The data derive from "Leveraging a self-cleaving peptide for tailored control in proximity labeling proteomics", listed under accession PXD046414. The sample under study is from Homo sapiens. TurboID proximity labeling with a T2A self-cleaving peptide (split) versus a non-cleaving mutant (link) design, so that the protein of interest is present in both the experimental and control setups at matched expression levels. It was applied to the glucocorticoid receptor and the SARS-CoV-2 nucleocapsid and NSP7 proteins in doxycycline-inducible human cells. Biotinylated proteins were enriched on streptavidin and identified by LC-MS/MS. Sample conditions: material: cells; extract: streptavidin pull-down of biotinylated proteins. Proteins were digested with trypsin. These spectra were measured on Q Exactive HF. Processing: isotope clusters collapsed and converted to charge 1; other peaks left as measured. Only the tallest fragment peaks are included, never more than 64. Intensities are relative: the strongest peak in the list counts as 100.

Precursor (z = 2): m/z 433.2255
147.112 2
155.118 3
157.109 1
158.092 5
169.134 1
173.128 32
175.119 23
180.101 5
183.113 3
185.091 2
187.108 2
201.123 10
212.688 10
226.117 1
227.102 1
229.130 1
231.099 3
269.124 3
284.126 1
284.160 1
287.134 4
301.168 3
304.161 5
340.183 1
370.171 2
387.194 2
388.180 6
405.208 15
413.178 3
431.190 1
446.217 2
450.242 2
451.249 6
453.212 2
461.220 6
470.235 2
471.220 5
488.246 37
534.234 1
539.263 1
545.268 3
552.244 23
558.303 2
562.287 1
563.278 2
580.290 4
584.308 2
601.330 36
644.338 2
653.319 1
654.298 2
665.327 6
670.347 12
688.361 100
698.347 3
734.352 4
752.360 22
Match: ISIM(ox)TER
Assignment confidence: confident
Mods: oxidation on M4 | Molecular formula: C35H64N10O13S | Calculated monoisotopic mass: 864.4375 Da | Matched intensity: 76% | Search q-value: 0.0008 | Peptide ends: one end was not made by the enzyme
Labelled peaks:
175.119 y1
304.161 y2
405.208 y3
552.244 y4
665.327 y5
752.360 y6
201.123 b2
562.287 b5
157.109 y1-H2O
158.092 y1-NH3
287.134 y2-NH3
387.194 y3-H2O
388.180 y3-NH3
488.246 y4-CH4SO
534.234 y4-H2O
601.330 y5-CH4SO
688.361 y6-CH4SO
734.352 y6-H2O
183.113 b2-H2O
173.128 a2